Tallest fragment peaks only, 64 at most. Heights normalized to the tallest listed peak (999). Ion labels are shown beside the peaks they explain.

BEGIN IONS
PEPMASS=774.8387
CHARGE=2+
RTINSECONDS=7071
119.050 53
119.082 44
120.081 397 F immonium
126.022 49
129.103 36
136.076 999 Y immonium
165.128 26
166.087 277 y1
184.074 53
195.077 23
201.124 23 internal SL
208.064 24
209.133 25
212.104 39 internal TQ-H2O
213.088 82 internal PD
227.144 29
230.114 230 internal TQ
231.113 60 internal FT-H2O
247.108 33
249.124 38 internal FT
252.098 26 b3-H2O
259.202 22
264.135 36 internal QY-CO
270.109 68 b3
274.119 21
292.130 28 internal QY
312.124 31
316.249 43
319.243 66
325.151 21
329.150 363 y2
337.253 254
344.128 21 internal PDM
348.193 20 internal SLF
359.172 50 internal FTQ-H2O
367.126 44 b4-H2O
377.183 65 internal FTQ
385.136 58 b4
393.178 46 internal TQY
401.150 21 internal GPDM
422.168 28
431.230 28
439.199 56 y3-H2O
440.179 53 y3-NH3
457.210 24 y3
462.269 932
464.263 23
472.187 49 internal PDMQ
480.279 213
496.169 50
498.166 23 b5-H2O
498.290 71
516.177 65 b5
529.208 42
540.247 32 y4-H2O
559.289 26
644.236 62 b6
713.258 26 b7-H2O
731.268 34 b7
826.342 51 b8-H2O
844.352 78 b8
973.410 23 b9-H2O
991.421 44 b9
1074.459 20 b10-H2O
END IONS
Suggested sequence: DGPDMQSLFTQYF
P(correct): 98%
Next best: none in contention
Formula: C70H97N15O23S; Calculated monoisotopic mass: 1547.6602 Da; Mass error: +1.7 ppm; Cleavages seen: 10 of 12; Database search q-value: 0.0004; Organism: Mus musculus

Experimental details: The sample was obtained from Mus musculus. Data were acquired on peptides that had not been treated with a protease. The method of fragmentation was HCD.